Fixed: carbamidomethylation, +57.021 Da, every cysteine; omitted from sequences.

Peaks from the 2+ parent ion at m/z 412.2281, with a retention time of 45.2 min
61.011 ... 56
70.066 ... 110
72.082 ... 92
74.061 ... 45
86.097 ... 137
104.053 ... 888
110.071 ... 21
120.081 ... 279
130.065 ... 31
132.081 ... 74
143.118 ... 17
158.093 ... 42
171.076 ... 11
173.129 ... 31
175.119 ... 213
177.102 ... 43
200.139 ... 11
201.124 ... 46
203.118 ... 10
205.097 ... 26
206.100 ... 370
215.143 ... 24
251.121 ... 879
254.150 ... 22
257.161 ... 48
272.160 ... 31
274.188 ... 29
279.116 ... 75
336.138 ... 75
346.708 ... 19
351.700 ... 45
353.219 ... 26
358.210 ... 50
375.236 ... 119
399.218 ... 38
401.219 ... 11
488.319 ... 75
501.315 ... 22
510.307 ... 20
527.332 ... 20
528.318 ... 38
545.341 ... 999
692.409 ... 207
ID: MFGLTVR
Confidence in the match: 0.99
Elemental formula: C37H62N10O9S
Monoisotopic mass: 822.4422 Da
Bond coverage: 6 of 6
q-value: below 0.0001
Species: Frankia alni
Observed mass: 822.442 Da
Order taken from the database: none
Annotation: 72.082 is immonium V, 74.061 is immonium T, 86.097 is immonium L/I, 104.053 is immonium M, 120.081 is immonium F, 158.093 is y(1)-NH3, 173.129 is int. TV-CO, 175.119 is y(1), 177.102 is int. FG-CO, 201.124 is int. TV, 205.097 is int. FG, 251.121 is a(2), 254.150 is int. GLT-H2O, 257.161 is y(2)-NH3, 272.160 is int. GLT, 274.188 is y(2), 279.116 is b(2), 336.138 is b(3), 346.708 is y(6)++, 358.210 is y(3)-NH3, 375.236 is y(3), 488.319 is y(4), 527.332 is y(5)-H2O, 528.318 is y(5)-NH3, 545.341 is y(5), 692.409 is y(6)

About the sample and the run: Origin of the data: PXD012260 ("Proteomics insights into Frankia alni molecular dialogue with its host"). organism=Frankia alni ACN14a. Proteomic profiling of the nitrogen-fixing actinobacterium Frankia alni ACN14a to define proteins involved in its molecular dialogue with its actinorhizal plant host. The proteins had been digested by trypsin. The instrument was Q Exactive.